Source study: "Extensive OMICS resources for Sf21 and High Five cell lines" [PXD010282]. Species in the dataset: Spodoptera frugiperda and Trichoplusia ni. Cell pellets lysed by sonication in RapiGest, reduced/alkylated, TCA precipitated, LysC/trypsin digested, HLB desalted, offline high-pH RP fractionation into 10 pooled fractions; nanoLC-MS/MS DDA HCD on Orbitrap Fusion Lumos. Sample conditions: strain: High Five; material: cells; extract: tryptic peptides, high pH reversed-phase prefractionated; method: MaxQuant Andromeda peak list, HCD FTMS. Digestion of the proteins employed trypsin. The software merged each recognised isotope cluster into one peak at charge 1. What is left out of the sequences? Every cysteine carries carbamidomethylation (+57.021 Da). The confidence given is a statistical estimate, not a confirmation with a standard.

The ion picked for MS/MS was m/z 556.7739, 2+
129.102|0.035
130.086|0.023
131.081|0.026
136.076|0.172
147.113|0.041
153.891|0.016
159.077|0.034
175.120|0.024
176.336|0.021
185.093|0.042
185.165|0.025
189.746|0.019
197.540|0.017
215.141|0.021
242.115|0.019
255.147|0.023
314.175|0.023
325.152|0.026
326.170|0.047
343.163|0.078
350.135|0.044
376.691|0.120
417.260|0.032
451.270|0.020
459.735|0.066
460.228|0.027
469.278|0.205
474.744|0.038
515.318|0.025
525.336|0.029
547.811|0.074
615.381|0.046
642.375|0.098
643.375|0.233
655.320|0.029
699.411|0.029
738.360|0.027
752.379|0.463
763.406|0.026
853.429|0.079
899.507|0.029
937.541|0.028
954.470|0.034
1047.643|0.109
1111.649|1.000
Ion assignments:
- a2+, 131.081
- immonium Y, 136.076
- b2+, 159.077
- y1+, 175.120
- b3-H2O+, 242.115
- b4-H2O+, 343.163
- y6++, 376.691
- y5+, 655.320
- y6+, 752.379
- y7+, 853.429
- y8+, 954.470
Sequence: SATTPYSVMR, very strong
Mods: none; Molecular formula: C47H77N13O16S; Theoretical neutral mass: 1111.5332 Da; Error: +0.0 ppm; Share of listed intensity explained: 30%; Measured neutral mass: 1111.533 Da; Order not shown by the fragments: S1-A2, Y6-M9